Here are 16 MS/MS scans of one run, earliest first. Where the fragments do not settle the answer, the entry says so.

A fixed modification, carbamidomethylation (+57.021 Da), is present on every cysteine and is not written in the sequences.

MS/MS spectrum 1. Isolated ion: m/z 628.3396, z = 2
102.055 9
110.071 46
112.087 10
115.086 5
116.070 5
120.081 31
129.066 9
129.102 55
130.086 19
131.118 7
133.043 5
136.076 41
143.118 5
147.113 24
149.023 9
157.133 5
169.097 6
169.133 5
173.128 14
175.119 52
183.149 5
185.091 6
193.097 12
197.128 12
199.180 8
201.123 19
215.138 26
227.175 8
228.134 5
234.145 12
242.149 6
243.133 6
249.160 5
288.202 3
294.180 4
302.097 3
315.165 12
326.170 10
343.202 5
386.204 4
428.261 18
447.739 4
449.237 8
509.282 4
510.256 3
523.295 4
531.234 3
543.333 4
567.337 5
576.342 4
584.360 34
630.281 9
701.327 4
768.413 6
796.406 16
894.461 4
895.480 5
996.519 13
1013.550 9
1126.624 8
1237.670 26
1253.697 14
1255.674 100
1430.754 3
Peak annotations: [(1255.674, "p"), (175.119, "y_1"), (584.360, "y_5"), (215.138, "a_2"), (428.261, "y_4"), (796.406, "y_7-17"), (996.519, "y_9-17"), (315.165, "TVN internal"), (112.087, "immonium R-17"), (326.170, "b_3-18"), (1013.550, "y_9"), (102.055, "a_1"), (1126.624, "y_10"), (243.133, "b_2"), (895.480, "y_8-17"), (567.337, "y_5-17")]
Peptide call: Q[Deamidated]ITVNDRPVGR
How sure: 60%
Close rivals: QITVNDRPVGR at M+1 - 35%
The extra dalton could be deamidation or an isotope peak.

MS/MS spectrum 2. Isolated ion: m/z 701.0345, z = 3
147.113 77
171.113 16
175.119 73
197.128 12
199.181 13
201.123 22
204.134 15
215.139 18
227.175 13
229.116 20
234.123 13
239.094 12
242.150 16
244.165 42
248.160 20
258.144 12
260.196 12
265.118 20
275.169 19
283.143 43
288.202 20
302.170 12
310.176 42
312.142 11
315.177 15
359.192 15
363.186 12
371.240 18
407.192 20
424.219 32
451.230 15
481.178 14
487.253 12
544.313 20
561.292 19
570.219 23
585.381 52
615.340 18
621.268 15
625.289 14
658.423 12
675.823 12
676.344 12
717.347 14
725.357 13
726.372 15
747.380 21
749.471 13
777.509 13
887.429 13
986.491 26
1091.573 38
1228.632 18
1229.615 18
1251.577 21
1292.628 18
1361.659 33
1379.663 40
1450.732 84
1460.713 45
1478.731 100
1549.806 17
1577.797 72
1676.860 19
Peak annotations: [(1478.731, "b_15"), (1450.732, "a_15"), (147.113, "y_1"), (1577.797, "b_16"), (1460.713, "b_15-18"), (310.176, "y_2"), (1379.663, "b_14"), (1361.659, "b_14-18"), (424.219, "y_3"), (986.491, "y_19^2"), (407.192, "y_3-17"), (1676.860, "b_17"), (1292.628, "b_13"), (1549.806, "a_16")]
Peptide call: KGLGGETRPSHGDSVVVNYK at M+1
How sure: 65%
Close rivals: n/a

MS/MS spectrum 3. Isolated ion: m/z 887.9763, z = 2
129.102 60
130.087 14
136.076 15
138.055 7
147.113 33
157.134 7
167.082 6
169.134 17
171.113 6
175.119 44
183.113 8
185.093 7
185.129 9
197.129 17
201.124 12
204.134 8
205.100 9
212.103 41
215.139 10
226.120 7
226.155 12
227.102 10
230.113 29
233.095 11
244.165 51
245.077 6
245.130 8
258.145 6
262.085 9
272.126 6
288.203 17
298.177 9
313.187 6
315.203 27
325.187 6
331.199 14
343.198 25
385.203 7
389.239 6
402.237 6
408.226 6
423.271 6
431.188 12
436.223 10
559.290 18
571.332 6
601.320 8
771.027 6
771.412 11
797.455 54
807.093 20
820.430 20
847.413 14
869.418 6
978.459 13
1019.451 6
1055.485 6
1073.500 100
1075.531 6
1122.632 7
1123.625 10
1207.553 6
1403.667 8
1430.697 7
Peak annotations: [(129.102, "y_1-18"), (797.455, "y_8"), (244.165, "y_2"), (212.103, "b_3-18"), (147.113, "y_1"), (230.113, "b_3"), (315.203, "y_3"), (343.198, "b_4"), (130.087, "y_1-17"), (226.155, "y_2-18"), (298.177, "y_3-17"), (601.320, "y_6"), (385.203, "y_4-17"), (1122.632, "y_11-64"), (325.187, "b_4-18"), (402.237, "y_4")]
Peptide call: ASALMLNM[Oxidation]KPVAQSAPK at M+2
How sure: 75%
Close rivals: ASALM[Oxidation]LNMKPVAQSAPK at M+2 - 20%
The fragments leave the site open.

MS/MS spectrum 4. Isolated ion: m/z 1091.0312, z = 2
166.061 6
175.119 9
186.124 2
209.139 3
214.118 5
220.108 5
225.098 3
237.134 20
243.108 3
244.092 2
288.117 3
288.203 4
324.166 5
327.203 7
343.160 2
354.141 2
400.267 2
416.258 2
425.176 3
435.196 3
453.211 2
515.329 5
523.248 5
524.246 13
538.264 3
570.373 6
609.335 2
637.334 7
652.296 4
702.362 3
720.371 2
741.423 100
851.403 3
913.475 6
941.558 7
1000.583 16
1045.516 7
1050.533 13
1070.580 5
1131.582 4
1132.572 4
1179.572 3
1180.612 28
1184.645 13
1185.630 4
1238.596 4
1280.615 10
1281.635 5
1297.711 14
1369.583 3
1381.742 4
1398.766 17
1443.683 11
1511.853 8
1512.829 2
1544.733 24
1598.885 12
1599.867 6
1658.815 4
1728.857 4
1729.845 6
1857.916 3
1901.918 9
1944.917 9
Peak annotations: [(741.423, "y_6"), (1544.733, "y_13"), (237.134, "b_2"), (1050.533, "y_9"), (524.246, "b_5"), (1443.683, "y_12"), (1280.615, "y_11"), (1944.917, "y_17"), (175.119, "y_1"), (637.334, "b_6"), (913.475, "y_8"), (324.166, "b_3"), (515.329, "y_4"), (288.203, "y_2"), (1728.857, "y_15"), (209.139, "a_2"), (435.196, "b_4-18"), (288.117, "SEA internal"), (225.098, "HS internal"), (425.176, "HSEA internal"), (1179.572, "y_10"), (720.371, "b_7-18"), (609.335, "a_6"), (354.141, "HSE internal"), (453.211, "b_4")]
Peptide call: VHSEAITYTEHGDPEQVLR
How sure: 99%
Close rivals: n/a
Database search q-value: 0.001

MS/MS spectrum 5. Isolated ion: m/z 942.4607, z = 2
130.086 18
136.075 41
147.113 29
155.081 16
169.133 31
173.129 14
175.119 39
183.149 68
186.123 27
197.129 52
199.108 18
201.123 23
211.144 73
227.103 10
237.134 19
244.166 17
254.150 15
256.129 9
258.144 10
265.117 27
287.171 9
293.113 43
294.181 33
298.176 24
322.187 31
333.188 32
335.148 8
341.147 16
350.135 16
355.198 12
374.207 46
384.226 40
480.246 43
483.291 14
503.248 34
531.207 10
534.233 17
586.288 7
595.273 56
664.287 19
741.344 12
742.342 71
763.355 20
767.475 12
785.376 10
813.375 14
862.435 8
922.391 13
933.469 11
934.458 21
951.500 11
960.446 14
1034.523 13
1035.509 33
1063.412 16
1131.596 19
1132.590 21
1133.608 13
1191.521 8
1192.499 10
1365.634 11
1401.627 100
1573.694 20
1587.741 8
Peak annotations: [(1401.627, "y_12"), (742.342, "y_6"), (595.273, "y_5"), (197.129, "b_2"), (480.246, "y_4"), (384.226, "PTGK internal"), (294.181, "y_2"), (169.133, "a_2"), (147.113, "y_1"), (298.176, "b_3"), (130.086, "y_1-17"), (341.147, "PEN internal"), (960.446, "y_8"), (813.375, "y_7"), (483.291, "b_5"), (355.198, "b_4"), (287.171, "TGK internal"), (256.129, "PTG internal")]
Peptide call: VPTGKPENTFAFN[Deamidated]GEFK
How sure: 99%
Close rivals: n/a
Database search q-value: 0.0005

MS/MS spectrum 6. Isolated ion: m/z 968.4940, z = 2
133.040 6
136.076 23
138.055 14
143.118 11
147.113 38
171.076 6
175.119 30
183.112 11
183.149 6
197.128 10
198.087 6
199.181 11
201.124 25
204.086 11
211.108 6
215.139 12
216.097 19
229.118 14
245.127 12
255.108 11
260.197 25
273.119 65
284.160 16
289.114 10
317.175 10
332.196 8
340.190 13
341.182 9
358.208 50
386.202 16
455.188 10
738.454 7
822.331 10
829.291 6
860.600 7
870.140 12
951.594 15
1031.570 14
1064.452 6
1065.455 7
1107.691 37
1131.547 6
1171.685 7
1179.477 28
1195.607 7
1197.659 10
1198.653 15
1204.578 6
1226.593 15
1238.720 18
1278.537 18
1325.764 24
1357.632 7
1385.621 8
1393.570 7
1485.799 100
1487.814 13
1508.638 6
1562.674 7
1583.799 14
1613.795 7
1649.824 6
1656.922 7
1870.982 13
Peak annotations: [(1485.799, "y_13-64"), (273.119, "b_4"), (358.208, "a_5"), (147.113, "y_1"), (1107.691, "y_10-64"), (260.197, "y_2"), (1325.764, "y_12-64"), (216.097, "b_3"), (1238.720, "y_11-64"), (386.202, "b_5"), (951.594, "y_8-64"), (255.108, "b_4-18"), (1385.621, "b_14-64"), (1171.685, "y_10"), (198.087, "b_3-18")]
Peptide call: SGAGICSMGVM[Oxidation]RPELIIK at M+1
How sure: 70%
Close rivals: n/a

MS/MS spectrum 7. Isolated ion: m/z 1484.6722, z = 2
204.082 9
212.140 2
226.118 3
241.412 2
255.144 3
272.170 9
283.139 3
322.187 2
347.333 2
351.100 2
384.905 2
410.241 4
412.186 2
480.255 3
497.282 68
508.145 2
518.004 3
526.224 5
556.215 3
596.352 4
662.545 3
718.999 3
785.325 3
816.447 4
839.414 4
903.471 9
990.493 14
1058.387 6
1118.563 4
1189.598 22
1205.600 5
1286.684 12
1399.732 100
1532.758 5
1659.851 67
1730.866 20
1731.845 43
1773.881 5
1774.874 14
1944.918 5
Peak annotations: [(1399.732, "y_14"), (497.282, "y_5"), (1659.851, "y_16"), (1189.598, "y_12"), (1774.874, "y_17 isotope"), (990.493, "y_10"), (272.170, "y_2"), (903.471, "y_9"), (1944.918, "y_19"), (1773.881, "y_17"), (526.224, "PQGEN internal"), (816.447, "y_8"), (1118.563, "y_11"), (596.352, "y_6"), (410.241, "PIAQ internal"), (255.144, "y_2-17"), (226.118, "PQ internal"), (283.139, "PQG internal"), (480.255, "y_5-17"), (412.186, "PQGE internal")]
Peptide call: YSPQGENCSGNNPYPIAQSSGYVPGAPR at M+1
How sure: 75%
Close rivals: YSPQGENCSGNN[Deamidated]PYPIAQSSGYVPGAPR - 5%
The extra dalton could be deamidation or an isotope peak.

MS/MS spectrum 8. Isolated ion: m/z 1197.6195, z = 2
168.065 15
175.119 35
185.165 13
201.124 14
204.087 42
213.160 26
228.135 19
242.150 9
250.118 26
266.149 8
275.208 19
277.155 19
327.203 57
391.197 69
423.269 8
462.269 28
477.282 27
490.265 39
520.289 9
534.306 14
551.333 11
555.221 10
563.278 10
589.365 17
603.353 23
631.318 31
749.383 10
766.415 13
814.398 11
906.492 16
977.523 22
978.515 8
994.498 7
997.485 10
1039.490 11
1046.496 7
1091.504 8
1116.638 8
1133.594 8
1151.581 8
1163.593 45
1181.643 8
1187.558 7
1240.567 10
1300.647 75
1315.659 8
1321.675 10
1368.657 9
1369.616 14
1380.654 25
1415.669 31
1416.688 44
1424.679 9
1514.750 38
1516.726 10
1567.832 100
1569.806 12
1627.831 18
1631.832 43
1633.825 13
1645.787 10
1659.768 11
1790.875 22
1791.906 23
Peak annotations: [(1300.647, "y_12"), (391.197, "LNY internal"), (327.203, "b_3"), (1163.593, "y_11"), (490.265, "b_4"), (1514.750, "y_14"), (1415.669, "y_13"), (462.269, "a_4"), (213.160, "b_2"), (603.353, "b_5"), (1790.875, "y_16"), (977.523, "y_9"), (275.208, "y_2"), (1627.831, "y_15"), (589.365, "y_5"), (906.492, "y_8"), (185.165, "a_2"), (766.415, "b_6"), (749.383, "b_6-17")]
Peptide call: VLNYLYIVDHGEATTDSNLKK at M+1
How sure: 99%
Close rivals: n/a
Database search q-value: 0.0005

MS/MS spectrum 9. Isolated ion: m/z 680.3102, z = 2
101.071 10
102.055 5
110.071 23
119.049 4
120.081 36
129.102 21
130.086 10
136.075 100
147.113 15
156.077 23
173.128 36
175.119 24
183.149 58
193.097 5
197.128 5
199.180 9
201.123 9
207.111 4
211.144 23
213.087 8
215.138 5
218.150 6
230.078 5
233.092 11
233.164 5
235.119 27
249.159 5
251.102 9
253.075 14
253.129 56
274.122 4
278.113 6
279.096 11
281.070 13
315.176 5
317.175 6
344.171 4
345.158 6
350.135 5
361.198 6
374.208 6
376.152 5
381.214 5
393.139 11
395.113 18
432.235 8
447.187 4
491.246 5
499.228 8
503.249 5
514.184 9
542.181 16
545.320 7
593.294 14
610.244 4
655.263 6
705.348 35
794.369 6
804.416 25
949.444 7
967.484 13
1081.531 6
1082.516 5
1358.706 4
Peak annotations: [(136.075, "immonium Y"), (705.348, "y_5"), (804.416, "y_6"), (175.119, "y_1"), (967.484, "y_7"), (279.096, "b_2"), (393.139, "b_3"), (251.102, "a_2"), (432.235, "y_3"), (545.320, "y_4"), (361.198, "y_2"), (655.263, "b_5"), (345.158, "CLA internal"), (1081.531, "y_8"), (344.171, "y_2-17")]
Peptide call: YN[Deamidated]NYVCLAWR
How sure: 65%
Close rivals: YNN[Deamidated]YVCLAWR - 30%
The fragments leave the site open.

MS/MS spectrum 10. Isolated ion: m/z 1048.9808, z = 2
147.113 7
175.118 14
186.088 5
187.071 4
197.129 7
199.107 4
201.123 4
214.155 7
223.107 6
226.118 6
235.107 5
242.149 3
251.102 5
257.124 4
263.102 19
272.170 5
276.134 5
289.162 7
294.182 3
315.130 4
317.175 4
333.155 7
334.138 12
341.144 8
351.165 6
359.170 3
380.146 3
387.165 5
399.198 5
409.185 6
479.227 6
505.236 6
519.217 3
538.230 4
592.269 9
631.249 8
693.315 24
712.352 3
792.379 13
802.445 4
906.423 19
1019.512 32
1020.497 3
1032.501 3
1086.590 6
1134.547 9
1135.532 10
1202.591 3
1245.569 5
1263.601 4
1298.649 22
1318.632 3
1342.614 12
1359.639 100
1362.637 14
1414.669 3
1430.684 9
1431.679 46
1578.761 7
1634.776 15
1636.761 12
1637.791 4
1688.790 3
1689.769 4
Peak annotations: [(1359.639, "y_12"), (1431.679, "y_13 isotope"), (1019.512, "y_9"), (693.315, "y_6"), (263.102, "b_2"), (906.423, "y_8"), (1634.776, "y_15"), (175.118, "y_1"), (792.379, "y_7"), (1342.614, "y_12-17"), (334.138, "b_3"), (592.269, "y_5"), (1134.547, "y_10"), (1430.684, "y_13"), (341.144, "PQD internal"), (289.162, "y_2"), (333.155, "QGF internal"), (505.236, "y_4"), (226.118, "PQ internal"), (1245.569, "y_11-17"), (235.107, "a_2"), (186.088, "QG internal"), (276.134, "GFA internal"), (201.123, "VT internal"), (187.071, "DA internal"), (315.130, "DAQ internal"), (257.124, "AQG internal"), (519.217, "b_5")]
Peptide call: FDAQGFAPQDINVTSSENR at M+1
How sure: 80%
Close rivals: FDAQ[Deamidated]GFAPQDINVTSSENR - 5%

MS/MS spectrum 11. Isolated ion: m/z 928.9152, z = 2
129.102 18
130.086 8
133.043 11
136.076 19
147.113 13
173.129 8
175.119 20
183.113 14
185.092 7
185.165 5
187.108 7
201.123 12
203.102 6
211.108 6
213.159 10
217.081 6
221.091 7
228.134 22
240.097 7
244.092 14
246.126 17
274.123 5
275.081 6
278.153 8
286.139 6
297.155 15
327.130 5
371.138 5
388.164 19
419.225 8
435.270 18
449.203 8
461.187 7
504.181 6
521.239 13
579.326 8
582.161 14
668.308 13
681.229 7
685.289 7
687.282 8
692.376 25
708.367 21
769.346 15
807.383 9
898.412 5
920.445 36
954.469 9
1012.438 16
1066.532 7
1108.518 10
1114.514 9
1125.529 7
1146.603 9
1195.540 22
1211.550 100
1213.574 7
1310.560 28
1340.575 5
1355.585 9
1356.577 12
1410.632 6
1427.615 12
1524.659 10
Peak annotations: [(228.134, "b_2"), (388.164, "b_3"), (129.102, "y_1-18"), (1012.438, "y_8"), (769.346, "y_6"), (147.113, "y_1"), (668.308, "y_5"), (521.239, "y_4"), (1356.577, "y_11 isotope"), (133.043, "immonium C(cam)"), (1355.585, "y_11"), (130.086, "y_1-17"), (278.153, "y_2"), (1125.529, "y_9"), (211.108, "b_2-17"), (371.138, "b_3-17")]
Peptide call: LNCIDDINETFNEMK at M+1
How sure: 99%
Close rivals: n/a
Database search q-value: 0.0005

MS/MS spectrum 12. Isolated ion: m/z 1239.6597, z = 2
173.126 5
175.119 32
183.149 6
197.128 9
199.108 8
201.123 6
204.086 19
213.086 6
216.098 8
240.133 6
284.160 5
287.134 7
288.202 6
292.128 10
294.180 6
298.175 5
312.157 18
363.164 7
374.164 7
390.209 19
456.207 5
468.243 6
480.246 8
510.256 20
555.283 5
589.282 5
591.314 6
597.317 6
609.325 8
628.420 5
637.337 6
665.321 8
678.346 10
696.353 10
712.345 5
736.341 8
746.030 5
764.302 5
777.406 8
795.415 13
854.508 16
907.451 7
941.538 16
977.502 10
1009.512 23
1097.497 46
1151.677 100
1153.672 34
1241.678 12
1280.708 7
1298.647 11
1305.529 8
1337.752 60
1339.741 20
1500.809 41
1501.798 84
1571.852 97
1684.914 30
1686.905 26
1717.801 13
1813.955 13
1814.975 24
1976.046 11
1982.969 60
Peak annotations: [(1151.677, "y_10"), (1571.852, "y_14"), (1337.752, "y_12"), (1500.809, "y_13"), (175.119, "y_1"), (1684.914, "y_15"), (941.538, "y_8"), (854.508, "y_7"), (1976.046, "y_17"), (977.502, "b_9"), (292.128, "YQ internal"), (216.098, "SQ internal"), (199.108, "b_2-17"), (665.321, "b_6"), (1280.708, "y_11"), (287.134, "SQA internal"), (374.164, "SSQA internal"), (363.164, "QAY internal"), (468.243, "PEQL internal"), (201.123, "IS internal"), (288.202, "y_2"), (173.126, "IS-28 internal"), (712.345, "b_13^2"), (298.175, "PIS internal")]
Peptide call: KSSQAYQLAYGEPISPEQLVIR at M+1
How sure: 99%
Close rivals: n/a
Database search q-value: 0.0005

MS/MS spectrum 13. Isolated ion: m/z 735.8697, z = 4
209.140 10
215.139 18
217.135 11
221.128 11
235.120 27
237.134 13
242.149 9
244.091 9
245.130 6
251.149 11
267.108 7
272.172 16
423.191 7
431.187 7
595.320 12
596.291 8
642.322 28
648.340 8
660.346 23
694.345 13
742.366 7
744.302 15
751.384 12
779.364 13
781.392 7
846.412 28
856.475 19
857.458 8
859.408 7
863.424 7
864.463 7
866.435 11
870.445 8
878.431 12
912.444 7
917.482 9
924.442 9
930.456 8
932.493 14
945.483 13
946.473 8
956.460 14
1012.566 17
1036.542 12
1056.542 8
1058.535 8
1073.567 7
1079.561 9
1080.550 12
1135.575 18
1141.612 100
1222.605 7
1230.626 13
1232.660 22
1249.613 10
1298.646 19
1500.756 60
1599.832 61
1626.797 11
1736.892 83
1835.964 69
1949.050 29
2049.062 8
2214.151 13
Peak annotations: [(1141.612, "y_10"), (1736.892, "y_15"), (1835.964, "y_16"), (1599.832, "y_14"), (1500.756, "y_13"), (1949.050, "y_17"), (235.120, "PH internal"), (660.346, "y_6"), (856.475, "y_8"), (1012.566, "y_9"), (237.134, "VH internal"), (2214.151, "y_20"), (694.345, "y_12^2"), (221.128, "a_2"), (251.149, "HL internal"), (209.140, "VH-28 internal"), (244.091, "N[Deamidated]GA internal"), (742.366, "y_13-17^2"), (267.108, "HE internal"), (245.130, "y_4-17^2")]
Peptide call: FTPHEN[Deamidated]GAHLVHVLMDERPVPGSPFR
How sure: 65%
Close rivals: n/a

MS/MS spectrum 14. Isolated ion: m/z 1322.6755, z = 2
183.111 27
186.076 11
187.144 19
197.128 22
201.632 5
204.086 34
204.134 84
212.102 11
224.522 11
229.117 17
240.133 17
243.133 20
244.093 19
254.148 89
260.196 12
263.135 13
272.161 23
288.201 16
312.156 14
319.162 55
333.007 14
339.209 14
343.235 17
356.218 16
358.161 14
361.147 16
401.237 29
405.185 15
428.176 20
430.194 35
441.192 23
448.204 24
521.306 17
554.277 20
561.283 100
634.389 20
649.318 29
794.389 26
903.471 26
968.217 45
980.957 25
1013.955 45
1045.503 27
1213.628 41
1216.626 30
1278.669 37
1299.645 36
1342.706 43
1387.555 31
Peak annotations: [(561.283, "y_5"), (254.148, "b_3-18"), (204.134, "y_2"), (319.162, "y_3"), (1213.628, "y_11"), (430.194, "y_4-18"), (183.111, "b_2-18"), (448.204, "y_4"), (272.161, "b_3"), (358.161, "DEI internal"), (312.156, "PVD internal")]
Peptide call: LSAVYGGTYM[Oxidation]LEKPVDEIVIEDGK at M+2
How sure: 90%
Close rivals: n/a
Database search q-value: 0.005

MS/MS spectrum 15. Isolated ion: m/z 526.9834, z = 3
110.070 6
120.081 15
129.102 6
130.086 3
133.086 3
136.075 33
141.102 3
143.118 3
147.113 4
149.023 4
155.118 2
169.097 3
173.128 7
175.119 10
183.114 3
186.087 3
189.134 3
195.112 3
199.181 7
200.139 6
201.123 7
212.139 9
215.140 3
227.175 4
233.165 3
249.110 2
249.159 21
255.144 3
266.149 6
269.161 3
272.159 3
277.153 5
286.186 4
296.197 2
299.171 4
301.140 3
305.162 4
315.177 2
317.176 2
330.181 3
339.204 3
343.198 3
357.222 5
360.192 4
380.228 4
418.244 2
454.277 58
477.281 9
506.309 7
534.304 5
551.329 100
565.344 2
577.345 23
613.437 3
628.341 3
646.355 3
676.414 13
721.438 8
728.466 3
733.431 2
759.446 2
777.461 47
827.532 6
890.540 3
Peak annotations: [(551.329, "y_5"), (454.277, "y_4"), (120.081, "immonium F"), (721.438, "y_7"), (201.123, "SL internal"), (173.128, "SL-28 internal"), (199.181, "a_2"), (266.149, "PPA internal"), (534.304, "y_5-17"), (357.222, "y_3"), (286.186, "y_2"), (227.175, "b_2"), (299.171, "LGQ internal"), (646.355, "b_6"), (141.102, "PA-28 internal"), (169.097, "PA internal"), (628.341, "b_6-18"), (269.161, "y_2-17"), (189.134, "y_1"), (183.114, "SL-18 internal"), (195.112, "PP internal"), (186.087, "GQ internal"), (733.431, "y_14^2"), (759.446, "b_7")]
Peptide call: LLGQFSLVGIPPAPR[Methyl]
How sure: 85%
Close rivals: n/a
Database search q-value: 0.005

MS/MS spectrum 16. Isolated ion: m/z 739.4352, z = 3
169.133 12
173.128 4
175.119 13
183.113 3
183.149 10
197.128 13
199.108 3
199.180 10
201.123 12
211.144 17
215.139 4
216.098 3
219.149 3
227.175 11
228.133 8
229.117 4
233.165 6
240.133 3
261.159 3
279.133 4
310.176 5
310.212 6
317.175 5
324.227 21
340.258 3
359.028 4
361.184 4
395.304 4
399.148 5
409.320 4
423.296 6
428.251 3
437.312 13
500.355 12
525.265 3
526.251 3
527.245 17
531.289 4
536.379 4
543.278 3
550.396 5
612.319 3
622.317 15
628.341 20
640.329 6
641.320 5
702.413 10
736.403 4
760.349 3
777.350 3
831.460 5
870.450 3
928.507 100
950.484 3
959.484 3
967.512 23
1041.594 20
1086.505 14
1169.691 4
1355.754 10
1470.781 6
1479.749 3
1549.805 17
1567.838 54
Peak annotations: [(928.507, "y_8"), (1567.838, "y_14"), (324.227, "PLL internal"), (1041.594, "y_9"), (527.245, "PN[Deamidated]GEK internal"), (211.144, "PL internal"), (437.312, "PLLL internal"), (175.119, "y_1"), (197.128, "b_2"), (500.355, "y_4"), (169.133, "a_2"), (227.175, "LL internal"), (1355.754, "y_12"), (183.149, "PL-28 internal"), (702.413, "y_6"), (199.180, "LL-28 internal"), (1470.781, "y_13"), (640.329, "PN[Deamidated]GEKL internal"), (423.296, "b_4"), (310.212, "b_3"), (399.148, "PN[Deamidated]GE internal"), (831.460, "y_7"), (550.396, "PLLLL internal"), (536.379, "b_5"), (395.304, "a_4"), (1169.691, "y_10"), (340.258, "LLL internal"), (428.251, "GEKL internal")]
Peptide call: VPLLLLPN[Deamidated]GEKLPESDVIIR
How sure: 90%
Close rivals: n/a

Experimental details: The sample under study is from Schistosoma mansoni. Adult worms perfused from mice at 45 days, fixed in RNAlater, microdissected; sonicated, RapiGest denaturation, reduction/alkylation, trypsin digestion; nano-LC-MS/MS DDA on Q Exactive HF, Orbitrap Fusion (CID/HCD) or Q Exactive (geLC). Sample conditions: material: male head; time: adult, 45 days after mouse infection; sex: male. Protease for the digest: trypsin.